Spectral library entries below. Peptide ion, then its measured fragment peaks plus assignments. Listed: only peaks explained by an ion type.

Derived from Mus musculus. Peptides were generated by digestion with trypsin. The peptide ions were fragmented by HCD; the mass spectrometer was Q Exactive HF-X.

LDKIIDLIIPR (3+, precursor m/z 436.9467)
  175.119/62 (y1)
  199.180/22 (internal II-CO)
  201.123/14 (a2)
  227.176/10 (internal II)
  229.119/10 (b2)
  244.129/13 (internal DK)
  255.145/23 (y2-NH3)
  272.171/92 (y2)
  342.203/7 (internal IID)
  357.213/17 (b3)
  385.255/100 (y3)
  470.298/24 (b4)
  498.339/63 (y4)
  583.379/17 (b5)
  611.426/19 (y5)
  680.393/5 (b6-H2O)
  698.407/34 (b6)
  726.450/13 (y6)
  783.492/3 (a7)
  811.494/18 (b7)
  839.537/10 (y7)
  952.613/5 (y8)
Probability correct: 99%

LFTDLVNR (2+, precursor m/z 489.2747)
  72.081/24 (imm. V)
  74.061/8 (imm. T)
  86.097/100 (imm. L/I)
  120.081/70 (imm. F)
  175.119/19 (y1)
  233.165/52 (a2)
  388.231/9 (y3)
  501.315/20 (y4)
  598.336/2 (y5-H2O)
  616.341/12 (y5)
  717.388/41 (y6)
  864.458/8 (y7)
Probability correct: 99%

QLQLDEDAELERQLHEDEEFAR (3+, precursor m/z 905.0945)
  214.155/58 (a2)
  224.139/27 (b2-H2O)
  225.123/21 (b2-NH3)
  242.150/34 (b2)
  352.198/18 (b3-H2O)
  353.181/77 (b3-NH3)
  370.209/21 (b3)
  393.224/10 (y3)
  465.282/5 (b4-H2O)
  466.268/7 (b4-NH3)
  516.723/9 (y8(2+))
  522.266/8 (y4)
  580.308/9 (b5-H2O)
  651.308/29 (y5)
  715.339/15 (y11(2+))
  766.333/14 (y6)
  779.865/8 (y12(2+))
  899.096/88 (precursor-H2O(3+))
  936.448/54 (y15(2+))
  993.961/36 (y16(2+))
  1032.443/16 (y8)
  1058.481/58 (y17(2+))
  1116.000/100 (y18(2+))
  1172.545/94 (y19(2+))
  1228.060/53 (y20-NH3(2+))
  1236.565/70 (y20(2+))
Probability correct: 99%

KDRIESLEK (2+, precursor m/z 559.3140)
  84.045/5 (imm. E-H2O)
  84.081/42 (imm. K-NH3)
  86.097/21 (imm. L/I)
  102.055/13 (imm. E)
  129.102/100 (y1-H2O)
  130.086/41 (y1-NH3)
  147.113/82 (y1)
  244.128/5 (b2)
  258.145/26 (y2-H2O)
  276.156/24 (y2)
  389.238/3 (y3)
  437.754/10 (y7(2+))
  486.259/13 (b8(2+))
  495.265/10 (y8(2+))
  642.357/10 (b5)
  711.386/5 (b6-H2O)
  729.391/4 (b6)
  814.477/11 (a7)
  842.471/16 (b7)
  874.495/4 (y7)
  943.521/8 (a8)
  971.515/38 (b8)
  989.526/10 (y8)
Probability correct: 99%

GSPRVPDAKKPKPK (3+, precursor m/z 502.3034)
  129.103/100 (y1-H2O)
  147.113/7 (y1)
  226.155/24 (y2-H2O)
  244.166/25 (y2)
  398.774/13 (y7(2+))
  469.315/19 (y4)
  496.304/8 (precursor-H2O(3+))
  597.410/11 (y5)
  680.925/5 (y12(2+))
  709.364/33 (b7)
  780.403/6 (b8)
  908.499/7 (b9)
  1036.585/4 (b10)
Probability correct: 99%